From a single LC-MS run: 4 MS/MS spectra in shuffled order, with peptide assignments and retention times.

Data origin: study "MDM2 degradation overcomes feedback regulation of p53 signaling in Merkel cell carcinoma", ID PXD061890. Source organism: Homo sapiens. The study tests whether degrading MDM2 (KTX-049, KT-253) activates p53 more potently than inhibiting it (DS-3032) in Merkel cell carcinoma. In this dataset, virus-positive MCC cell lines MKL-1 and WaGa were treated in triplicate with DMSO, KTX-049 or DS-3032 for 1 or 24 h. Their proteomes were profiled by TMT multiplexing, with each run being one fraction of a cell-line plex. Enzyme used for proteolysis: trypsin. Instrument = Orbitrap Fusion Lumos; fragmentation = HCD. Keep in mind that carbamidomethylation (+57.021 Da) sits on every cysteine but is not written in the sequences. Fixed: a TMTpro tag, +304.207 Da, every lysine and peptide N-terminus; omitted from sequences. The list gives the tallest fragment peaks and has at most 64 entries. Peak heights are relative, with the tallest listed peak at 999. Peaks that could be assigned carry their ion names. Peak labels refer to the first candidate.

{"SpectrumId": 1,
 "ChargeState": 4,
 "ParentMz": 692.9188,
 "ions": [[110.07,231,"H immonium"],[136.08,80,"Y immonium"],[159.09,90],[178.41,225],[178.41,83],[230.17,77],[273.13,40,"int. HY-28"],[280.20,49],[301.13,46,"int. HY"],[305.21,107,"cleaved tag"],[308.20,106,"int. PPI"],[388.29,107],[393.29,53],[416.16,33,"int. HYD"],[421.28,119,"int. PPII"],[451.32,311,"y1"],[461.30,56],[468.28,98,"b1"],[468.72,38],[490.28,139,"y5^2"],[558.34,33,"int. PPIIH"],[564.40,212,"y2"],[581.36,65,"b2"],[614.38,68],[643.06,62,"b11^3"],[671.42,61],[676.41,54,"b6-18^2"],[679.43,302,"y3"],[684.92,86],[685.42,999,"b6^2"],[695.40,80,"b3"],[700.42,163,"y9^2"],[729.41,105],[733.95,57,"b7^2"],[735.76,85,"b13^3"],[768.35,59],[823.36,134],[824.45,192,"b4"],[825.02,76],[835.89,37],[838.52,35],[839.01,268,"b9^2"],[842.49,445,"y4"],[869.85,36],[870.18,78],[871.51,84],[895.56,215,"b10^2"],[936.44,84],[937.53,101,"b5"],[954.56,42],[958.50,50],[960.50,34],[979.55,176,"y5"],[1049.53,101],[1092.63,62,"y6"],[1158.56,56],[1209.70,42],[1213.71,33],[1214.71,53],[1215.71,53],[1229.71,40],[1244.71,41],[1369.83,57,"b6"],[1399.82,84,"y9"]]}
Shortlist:
* YLNEIKPPIIHYDLK [very strong]
Elution time: 65.8 minutes

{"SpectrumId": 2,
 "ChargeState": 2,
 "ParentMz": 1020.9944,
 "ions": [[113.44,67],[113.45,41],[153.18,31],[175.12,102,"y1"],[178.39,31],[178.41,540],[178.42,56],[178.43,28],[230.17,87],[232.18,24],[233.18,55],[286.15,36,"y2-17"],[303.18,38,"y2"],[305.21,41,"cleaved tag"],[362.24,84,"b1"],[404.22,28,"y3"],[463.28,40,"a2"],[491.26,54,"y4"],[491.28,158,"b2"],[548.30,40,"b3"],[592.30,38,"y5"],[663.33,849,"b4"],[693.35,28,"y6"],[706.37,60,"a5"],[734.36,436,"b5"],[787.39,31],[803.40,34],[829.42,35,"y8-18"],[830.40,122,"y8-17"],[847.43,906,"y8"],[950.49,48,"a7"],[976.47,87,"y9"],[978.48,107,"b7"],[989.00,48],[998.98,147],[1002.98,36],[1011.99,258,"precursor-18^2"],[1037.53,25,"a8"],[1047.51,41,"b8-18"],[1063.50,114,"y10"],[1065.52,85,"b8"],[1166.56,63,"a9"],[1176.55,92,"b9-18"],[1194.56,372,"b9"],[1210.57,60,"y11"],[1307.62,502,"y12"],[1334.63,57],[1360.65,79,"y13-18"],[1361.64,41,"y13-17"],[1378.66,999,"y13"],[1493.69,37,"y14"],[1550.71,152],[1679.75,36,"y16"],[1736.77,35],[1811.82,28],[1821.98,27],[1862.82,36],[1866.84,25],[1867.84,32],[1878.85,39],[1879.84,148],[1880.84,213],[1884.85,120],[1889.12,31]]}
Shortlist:
* GEGDAPFSEPGTTSTQR [very strong]
Elution time: 11.8 minutes

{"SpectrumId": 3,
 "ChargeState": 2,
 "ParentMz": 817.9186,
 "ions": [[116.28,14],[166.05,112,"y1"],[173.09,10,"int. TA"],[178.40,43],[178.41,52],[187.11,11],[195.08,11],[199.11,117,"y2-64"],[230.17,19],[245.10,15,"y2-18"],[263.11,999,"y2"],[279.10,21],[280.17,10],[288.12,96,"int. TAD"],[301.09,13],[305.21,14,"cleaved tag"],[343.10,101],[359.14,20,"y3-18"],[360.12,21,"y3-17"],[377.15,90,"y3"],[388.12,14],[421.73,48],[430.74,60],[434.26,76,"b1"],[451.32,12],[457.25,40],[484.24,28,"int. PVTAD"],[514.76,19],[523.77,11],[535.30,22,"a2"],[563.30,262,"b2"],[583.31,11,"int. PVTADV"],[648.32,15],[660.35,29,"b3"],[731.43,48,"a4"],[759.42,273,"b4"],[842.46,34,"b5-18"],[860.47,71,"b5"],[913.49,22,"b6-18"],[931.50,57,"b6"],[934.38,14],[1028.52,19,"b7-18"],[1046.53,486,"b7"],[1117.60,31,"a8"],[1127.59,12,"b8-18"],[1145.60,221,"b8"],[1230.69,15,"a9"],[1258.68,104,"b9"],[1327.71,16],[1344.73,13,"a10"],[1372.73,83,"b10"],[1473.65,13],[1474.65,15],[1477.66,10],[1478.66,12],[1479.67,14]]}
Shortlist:
* EEPVTADVINPM[+15.9949] [very strong]
Elution time: 30.4 minutes

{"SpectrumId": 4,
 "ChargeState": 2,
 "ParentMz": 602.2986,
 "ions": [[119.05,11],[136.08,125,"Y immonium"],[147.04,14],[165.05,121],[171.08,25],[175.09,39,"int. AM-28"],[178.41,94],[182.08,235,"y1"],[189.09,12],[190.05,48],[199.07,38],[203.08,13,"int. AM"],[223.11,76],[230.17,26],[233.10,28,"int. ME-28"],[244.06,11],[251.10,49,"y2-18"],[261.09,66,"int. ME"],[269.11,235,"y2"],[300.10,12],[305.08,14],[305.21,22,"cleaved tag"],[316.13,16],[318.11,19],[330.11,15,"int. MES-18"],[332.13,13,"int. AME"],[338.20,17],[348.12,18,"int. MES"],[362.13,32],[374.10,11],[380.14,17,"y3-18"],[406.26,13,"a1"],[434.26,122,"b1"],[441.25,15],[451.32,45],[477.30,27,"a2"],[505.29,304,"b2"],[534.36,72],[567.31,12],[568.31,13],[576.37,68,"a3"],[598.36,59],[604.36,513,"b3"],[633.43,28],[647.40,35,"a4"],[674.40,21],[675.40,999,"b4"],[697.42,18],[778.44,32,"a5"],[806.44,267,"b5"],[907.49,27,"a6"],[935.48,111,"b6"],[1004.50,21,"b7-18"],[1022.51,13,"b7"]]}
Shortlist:
* EAVAMESY [very strong]
Elution time: 18.9 minutes